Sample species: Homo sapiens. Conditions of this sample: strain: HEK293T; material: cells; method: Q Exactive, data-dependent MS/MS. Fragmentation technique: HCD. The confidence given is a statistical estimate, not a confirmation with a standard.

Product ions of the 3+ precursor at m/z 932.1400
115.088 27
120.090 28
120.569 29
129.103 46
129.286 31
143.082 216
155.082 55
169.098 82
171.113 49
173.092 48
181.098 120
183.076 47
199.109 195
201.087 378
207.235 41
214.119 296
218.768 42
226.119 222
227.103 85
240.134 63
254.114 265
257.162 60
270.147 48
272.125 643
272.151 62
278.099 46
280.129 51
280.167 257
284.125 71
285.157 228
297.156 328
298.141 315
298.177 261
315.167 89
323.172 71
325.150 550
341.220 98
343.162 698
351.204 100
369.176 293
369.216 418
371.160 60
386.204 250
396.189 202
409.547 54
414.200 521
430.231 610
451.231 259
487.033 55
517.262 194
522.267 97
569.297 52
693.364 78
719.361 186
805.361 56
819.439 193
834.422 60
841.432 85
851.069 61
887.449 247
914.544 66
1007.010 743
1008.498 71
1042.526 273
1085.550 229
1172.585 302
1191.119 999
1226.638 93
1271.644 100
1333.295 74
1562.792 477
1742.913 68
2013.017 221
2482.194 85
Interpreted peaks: 430.231: y4+, 517.262: y5+ +S, 719.361: y7+ +TT, 887.449: y9+ +PA, 1085.550: y11+ +PT, 1172.585: y12+ +S, 1271.644: y13+ +V, 1562.792: y16+ +PGH, 2013.017: y21+, 1007.010: y21++, 1042.526: y22++ +A, 1191.119: y25++ +PTV, 1226.638: y26++ +A, 201.087: b2+ +EA, 272.125: b3+ +A, 343.162: b4+ +A, 414.200: b5+ +A, 129.103: y1-H2O+, 315.167: y3-H2O+, 183.076: b2-H2O+, 254.114: b3-H2O+, 325.150: b4-H2O+, 396.189: b5-H2O+, 693.364: b8-H2O+, 173.092: a2+, 386.204: a5+, 115.088: internal AA-CO, 143.082: internal AA, 155.082: internal PG, 169.098: internal AP, 171.113: internal VA, 181.098: internal PT-H2O, 199.109: internal PT, 214.119: internal AAA, 226.119: internal QP, 240.134: internal AAP, 270.147: internal APT, 280.167: internal PTV-H2O, 284.125: internal PGE, 285.157: internal AAAA, 297.156: internal PAQ, 298.177: internal PTV, 323.172: internal APGP, 369.216: internal APTV, 371.160: internal SPGE, 451.231: internal PGPAQ, 569.297: internal PTPATT
Best candidate: EAAAAPTVAPGPAQPGHVSPTPATTSPGEK, probable
Chemical formula: C121H192N34O42
Calculated mass: 2793.3933 Da
Protein: Numb-like protein (NUMBL, Q9Y6R0)
Protein positions: 245-274
Organism: Homo sapiens
Precursor neutral mass: 2793.398 Da
Order not shown by the fragments: E1-A2, P6-V8, P10-Q14, P15-H17, P20-T21, P22-A23, P27-K30